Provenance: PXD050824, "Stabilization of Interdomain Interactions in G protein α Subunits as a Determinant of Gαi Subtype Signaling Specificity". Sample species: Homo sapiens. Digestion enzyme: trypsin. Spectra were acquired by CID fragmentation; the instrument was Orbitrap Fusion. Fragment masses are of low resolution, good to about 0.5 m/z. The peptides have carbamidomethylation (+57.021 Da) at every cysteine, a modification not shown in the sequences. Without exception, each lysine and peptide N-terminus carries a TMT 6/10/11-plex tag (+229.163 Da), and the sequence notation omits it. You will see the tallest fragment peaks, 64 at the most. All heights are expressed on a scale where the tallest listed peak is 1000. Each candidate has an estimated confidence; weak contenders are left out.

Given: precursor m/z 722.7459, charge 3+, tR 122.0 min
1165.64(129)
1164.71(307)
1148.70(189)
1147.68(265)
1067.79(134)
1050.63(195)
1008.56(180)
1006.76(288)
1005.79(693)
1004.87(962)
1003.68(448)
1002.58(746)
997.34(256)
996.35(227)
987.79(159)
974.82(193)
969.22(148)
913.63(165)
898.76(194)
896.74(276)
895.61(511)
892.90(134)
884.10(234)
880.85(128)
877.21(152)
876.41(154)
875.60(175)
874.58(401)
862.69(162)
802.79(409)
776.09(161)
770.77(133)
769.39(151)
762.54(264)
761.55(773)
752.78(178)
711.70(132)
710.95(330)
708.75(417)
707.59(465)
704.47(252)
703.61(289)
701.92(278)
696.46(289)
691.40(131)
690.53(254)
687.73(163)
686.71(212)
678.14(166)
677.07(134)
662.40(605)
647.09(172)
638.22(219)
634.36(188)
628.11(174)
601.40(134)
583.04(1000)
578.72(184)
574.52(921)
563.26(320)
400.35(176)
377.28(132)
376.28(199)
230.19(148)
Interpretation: FGEVVLQPPELTARPQR
Conf.: 99%
Alternatives: n/a
Monoisotopic mass: 2165.2160 Da | Error: -0.0 ppm | Backbone bonds with an ion: 8 of 16 | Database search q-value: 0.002 | From protein: Coiled-coil domain-containing protein 137 (CCDC137, Q6PK04) | Order not shown by the fragments: G2-E3, P8-T12, A13-R14, P15-R17
What each peak is: 400.35: y3; 563.26: b3; 583.04: y10^2+; 634.36: a4; 647.09: y11^2+; 662.40: b4; 703.61: y12^2+; 710.95: b11-18^2+; 761.55: b5 or b12-18^2+; 770.77: b12^2+; 802.79: y14^2+; 874.58: b6; 875.60: b6 iso1; 884.10: b14^2+; 895.61: y16^2+; 987.79: b16-18^2+; 1002.58: b7; 1003.68: b7 iso1; 1050.63: y9-17; 1147.68: y10-17; 1148.70: y10-17 iso1; 1164.71: y10; 1165.64: y10 iso1